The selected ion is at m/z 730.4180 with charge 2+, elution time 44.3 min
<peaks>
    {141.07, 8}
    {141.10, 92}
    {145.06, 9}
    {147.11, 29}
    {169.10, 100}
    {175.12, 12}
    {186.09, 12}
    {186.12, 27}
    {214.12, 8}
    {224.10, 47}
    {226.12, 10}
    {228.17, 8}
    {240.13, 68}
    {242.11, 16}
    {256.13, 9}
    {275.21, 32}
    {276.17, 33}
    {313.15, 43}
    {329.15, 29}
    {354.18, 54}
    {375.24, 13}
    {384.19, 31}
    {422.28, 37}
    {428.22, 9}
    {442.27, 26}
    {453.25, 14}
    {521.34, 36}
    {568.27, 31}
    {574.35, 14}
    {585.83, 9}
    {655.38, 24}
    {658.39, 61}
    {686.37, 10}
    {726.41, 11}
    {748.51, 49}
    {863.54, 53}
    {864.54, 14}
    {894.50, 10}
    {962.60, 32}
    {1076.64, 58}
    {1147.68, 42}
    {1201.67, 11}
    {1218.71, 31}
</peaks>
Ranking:
1) GSPAANVDVKVFKK - confident, 99%
Mods: none; Formula: C66H110N18O19; Monoisotopic mass: 1458.8195 Da; Mass error: +1.4 ppm; Taxon: Equus caballus; Neutral mass: 1458.821 Da
Fragment ions: 141.10 int. PA-CO, 145.06 b2, 147.11 y1, 169.10 int. PA, 186.09 int. AN, 214.12 a3, 224.10 b3-H2O, 228.17 int. VK, 240.13 int. PAA, 242.11 b3, 256.13 int. SPA, 275.21 y2, 276.17 int. FK, 313.15 b4, 329.15 int. NVD, 354.18 int. PAAN, 375.24 int. KVF, 384.19 b5, 422.28 y3, 428.22 int. NVDV, 442.27 int. VDVK, 453.25 int. PAANV, 521.34 y4, 568.27 int. PAANVD, 574.35 y10++, 658.39 y12++, 748.51 y6, 863.54 y7, 962.60 y8, 1076.64 y9, 1147.68 y10, 1218.71 y11

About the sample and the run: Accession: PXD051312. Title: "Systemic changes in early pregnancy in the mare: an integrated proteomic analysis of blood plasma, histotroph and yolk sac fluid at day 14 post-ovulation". The sample material stems from Equus caballus. The digesting enzyme was trypsin. The method of fragmentation was HCD.